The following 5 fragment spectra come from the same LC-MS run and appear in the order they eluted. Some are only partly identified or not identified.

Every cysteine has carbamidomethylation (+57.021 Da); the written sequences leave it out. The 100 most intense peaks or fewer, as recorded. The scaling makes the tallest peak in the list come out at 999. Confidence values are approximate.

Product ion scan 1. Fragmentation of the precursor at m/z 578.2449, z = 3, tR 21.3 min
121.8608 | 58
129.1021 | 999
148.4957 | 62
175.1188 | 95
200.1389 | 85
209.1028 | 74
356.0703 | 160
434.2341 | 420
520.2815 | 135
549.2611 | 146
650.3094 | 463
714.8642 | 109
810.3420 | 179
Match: AKPPSSS[Phospho]STCTDSATR
Estimated confidence: very low, 25%
Competing matches: AKPPS[Phospho]SSSTCTDSATR (very low, 25%); AKPPSS[Phospho]SSTCTDSATR (very low, 20%); AKPPSSSS[Phospho]TCTDSATR (very low, 15%)
These differ only in where the modification sits.
Organism: Homo sapiens
Matched peaks, assuming the first: 650.3094 -> y6, 434.2341 -> y4, 810.3420 -> y7, 549.2611 -> y5, 175.1188 -> y1, 200.1389 -> b2

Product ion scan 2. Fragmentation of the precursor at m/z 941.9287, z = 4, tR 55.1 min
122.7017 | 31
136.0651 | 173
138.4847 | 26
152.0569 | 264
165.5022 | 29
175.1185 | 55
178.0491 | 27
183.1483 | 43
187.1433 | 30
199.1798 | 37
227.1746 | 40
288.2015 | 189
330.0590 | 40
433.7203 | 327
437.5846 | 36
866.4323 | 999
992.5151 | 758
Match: ITS[Phospho]VSTGNLCTEEQT[Phospho]PPPRPEAYPIPTQTYTR
Estimated confidence: very low, 10%
Competing matches: ITSVS[Phospho]TGNLCTEEQT[Phospho]PPPRPEAYPIPTQTYTR (very low, 10%); IT[Phospho]SVSTGNLCTEEQT[Phospho]PPPRPEAYPIPTQTYTR (very low, 10%)
These differ only in where the modification sits.
Matched peaks, assuming the first: 866.4323 -> y7, 992.5151 -> y17++, 433.7203 -> y7++, 175.1185 -> y1, 187.1433 -> a2

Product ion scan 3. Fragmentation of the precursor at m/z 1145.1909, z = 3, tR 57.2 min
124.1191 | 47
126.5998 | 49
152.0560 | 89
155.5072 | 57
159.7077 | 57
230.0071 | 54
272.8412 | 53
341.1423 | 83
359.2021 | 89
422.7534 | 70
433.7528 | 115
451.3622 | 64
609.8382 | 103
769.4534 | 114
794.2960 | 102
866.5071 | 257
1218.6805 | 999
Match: TSSDSALHTSVM[Oxidation]NPS[Phospho]PQDTYPGPTPPSILPSR
Estimated confidence: very low, 20%
Competing matches: TSS[Phospho]DSALHTSVM[Oxidation]NPSPQDTYPGPTPPSILPSR (very low, 5%); TSSDS[Phospho]ALHTSVM[Oxidation]NPSPQDTYPGPTPPSILPSR (very low, 5%); TS[Phospho]SDSALHTSVM[Oxidation]NPSPQDTYPGPTPPSILPSR (very low, 5%)
These differ only in where the modification sits.
Matched peaks, assuming the first: 1218.6805 -> y12, 866.5071 -> y8, 433.7528 -> y8++, 769.4534 -> y7, 609.8382 -> y12++, 359.2021 -> y3, 341.1423 -> int. PQD

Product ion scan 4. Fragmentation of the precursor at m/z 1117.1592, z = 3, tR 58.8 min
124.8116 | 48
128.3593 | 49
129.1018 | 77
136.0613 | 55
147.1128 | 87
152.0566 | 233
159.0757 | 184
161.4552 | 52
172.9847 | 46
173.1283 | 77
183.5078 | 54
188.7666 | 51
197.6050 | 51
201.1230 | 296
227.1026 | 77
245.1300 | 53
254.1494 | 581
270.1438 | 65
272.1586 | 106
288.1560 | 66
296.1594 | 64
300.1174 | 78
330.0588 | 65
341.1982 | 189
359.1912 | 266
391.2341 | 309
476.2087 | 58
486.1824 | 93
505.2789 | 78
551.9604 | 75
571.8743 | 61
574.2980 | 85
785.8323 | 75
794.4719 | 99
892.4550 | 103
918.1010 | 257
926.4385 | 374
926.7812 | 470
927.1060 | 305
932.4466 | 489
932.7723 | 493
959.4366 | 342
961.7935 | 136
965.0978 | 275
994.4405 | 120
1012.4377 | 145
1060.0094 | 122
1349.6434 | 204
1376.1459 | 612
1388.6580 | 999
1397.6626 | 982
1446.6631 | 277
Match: ASLSPDASDFEHITAETPSRPLS[Phospho]STS[Phospho]NPFK
Estimated confidence: very low, 10%
Competing matches: ASLSPDASDFEHITAETPSRPLSS[Phospho]TS[Phospho]NPFK (very low, 5%); ASLSPDASDFEHITAET[Phospho]PSRPLSSTS[Phospho]NPFK (very low, 5%); ASLSPDASDFEHITAETPS[Phospho]RPLSSTS[Phospho]NPFK (very low, 5%)
These differ only in where the modification sits.
Matched peaks, assuming the first: 254.1494 -> b3-H2O, 391.2341 -> y3, 359.1912 -> b4, 159.0757 -> b2, 272.1586 -> b3, 486.1824 -> int. PDASD, 147.1128 -> y1, 574.2980 -> y5-H3PO4, 300.1174 -> int. SPD, 505.2789 -> y4, 129.1018 -> y1-H2O, 288.1560 -> int. SLS, 270.1438 -> int. SLS-H2O

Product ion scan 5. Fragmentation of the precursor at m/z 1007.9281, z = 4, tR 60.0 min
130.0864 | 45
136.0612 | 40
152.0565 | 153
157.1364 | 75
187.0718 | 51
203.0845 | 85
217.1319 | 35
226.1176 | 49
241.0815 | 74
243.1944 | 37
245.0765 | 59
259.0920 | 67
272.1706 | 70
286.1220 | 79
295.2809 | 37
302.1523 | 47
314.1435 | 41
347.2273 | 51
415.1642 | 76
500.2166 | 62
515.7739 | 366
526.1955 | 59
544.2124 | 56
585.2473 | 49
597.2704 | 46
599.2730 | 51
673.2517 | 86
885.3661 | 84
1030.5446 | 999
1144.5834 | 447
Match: MAVES[Phospho]PSDSAENGQQIMDEPMGEEEINPQTEEVSIK
Estimated confidence: low, 45%
Competing matches: MAVESPSDS[Phospho]AENGQQIMDEPMGEEEINPQTEEVSIK (very low, 5%); MAVESPS[Phospho]DSAENGQQIMDEPMGEEEINPQTEEVSIK (very low, 5%)
These differ only in where the modification sits.
Matched peaks, assuming the first: 1030.5446 -> y9, 1144.5834 -> y10, 515.7739 -> y9++, 673.2517 -> int. PMGEEE, 203.0845 -> b2, 286.1220 -> int. PMG, 415.1642 -> int. EPMG, 241.0815 -> int. EE-H2O, 259.0920 -> int. EE, 500.2166 -> b5-H3PO4, 245.0765 -> int. DE, 347.2273 -> y3, 187.0718 -> int. GE, 226.1176 -> int. PQ, 585.2473 -> int. PQTEE, 302.1523 -> b3, 597.2704 -> b6-H3PO4, 130.0864 -> y1-NH3, 314.1435 -> int. GQQ

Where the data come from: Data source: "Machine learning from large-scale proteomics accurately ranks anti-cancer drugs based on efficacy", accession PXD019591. The material is from Homo sapiens. Proteomic and phosphoproteomic profiling of a panel of AML, esophageal and hepatocellular carcinoma cell lines, each grown in three independent cultures, to train a machine learning model that ranks anti-cancer drugs by efficacy. Runs are basal profiles without drug treatment. Urea lysis, trypsin digestion, Oasis HLB desalting, TiO2 phosphopeptide enrichment; LC-MS/MS on Dionex UltiMate 3000 with Q Exactive Plus, 60 min gradient, data-dependent HCD acquisition. Sample conditions: material: cancer cell line. Peptides were generated by digestion with trypsin. Acquired on Q Exactive Plus.